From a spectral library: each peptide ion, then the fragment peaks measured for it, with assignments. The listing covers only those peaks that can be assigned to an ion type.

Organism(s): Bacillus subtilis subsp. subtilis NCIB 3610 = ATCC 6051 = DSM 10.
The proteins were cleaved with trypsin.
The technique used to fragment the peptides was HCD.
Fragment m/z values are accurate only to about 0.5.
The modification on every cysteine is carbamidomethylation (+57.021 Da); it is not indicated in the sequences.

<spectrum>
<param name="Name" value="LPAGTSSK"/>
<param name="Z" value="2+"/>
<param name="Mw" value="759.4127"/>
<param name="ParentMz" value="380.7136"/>
<masses>211.1 234.2 324.3 479.2 480.1 532.2 550.3 551.3 647.2 648.3</masses>
<heights>4 4 100 19 3 3 43 6 31 5</heights>
<ion>"b2" "y2" "y7++" "y5" "y5 isotope" "y6-H2O" "y6" "y6 isotope" "y7" "y7 isotope"</ion>
</spectrum>
Estimated probability: 0.99